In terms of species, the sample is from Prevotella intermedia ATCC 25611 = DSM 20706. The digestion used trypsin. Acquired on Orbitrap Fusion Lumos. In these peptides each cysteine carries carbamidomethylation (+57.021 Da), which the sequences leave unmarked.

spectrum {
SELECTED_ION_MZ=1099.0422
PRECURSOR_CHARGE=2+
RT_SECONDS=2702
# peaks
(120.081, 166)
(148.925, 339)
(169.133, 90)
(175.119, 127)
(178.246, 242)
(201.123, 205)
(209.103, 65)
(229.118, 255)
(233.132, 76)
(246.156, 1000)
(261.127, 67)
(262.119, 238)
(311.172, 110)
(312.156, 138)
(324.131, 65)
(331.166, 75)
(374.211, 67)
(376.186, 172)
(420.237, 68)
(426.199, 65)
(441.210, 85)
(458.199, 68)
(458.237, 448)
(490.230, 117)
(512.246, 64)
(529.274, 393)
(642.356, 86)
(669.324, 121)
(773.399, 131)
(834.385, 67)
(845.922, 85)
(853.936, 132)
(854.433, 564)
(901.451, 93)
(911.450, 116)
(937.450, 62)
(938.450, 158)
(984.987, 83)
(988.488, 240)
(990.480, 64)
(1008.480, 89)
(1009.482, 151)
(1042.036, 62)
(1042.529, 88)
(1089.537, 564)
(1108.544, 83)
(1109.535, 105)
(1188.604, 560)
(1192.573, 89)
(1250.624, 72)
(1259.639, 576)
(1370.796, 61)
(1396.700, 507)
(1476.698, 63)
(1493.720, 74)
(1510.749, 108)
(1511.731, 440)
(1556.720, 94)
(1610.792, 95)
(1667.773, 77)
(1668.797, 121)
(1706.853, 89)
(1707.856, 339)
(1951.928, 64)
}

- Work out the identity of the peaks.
  y1+ +R at 175.119, y2+ +A at 246.156, y4+ +PD at 458.237, y5+ +A at 529.274, y6+ +I at 642.356, y7+ +M at 773.399, y8+ +Q at 901.451, y9+ +S at 988.488, y10+ +T at 1089.537, y11+ +V at 1188.604, y12+ +A at 1259.639, y13+ +H at 1396.700, y14+ +N(+0.98) at 1511.731, y15+ +V at 1610.792, y16+ +P at 1707.856, y16++ at 854.433, y17++ +N at 911.450, y18++ +F at 984.987, b2+ +DI at 229.118, b3+ +F at 376.186, b4+ +N at 490.230, b9+ at 1009.482, b10+ +V at 1108.544, b15+ at 1668.797, b18+ +APD at 1951.928, y4-NH3+ at 441.210, y5-NH3+ at 512.246, y14-H2O+ at 1493.720, y16-NH3++ at 845.922, b6-NH3+ at 669.324, b11-NH3+ at 1192.573, a2+ at 201.123, int HA at 209.103, int FN at 262.119, int NPV at 311.172, int PVN(+0.98) at 312.156, int N(+0.98)HA at 324.131, int NPVN(+0.98) at 426.199, imm F at 120.081

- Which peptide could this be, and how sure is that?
  DIFNPVN(+0.98)HAVTSQMIAPDAR, 95%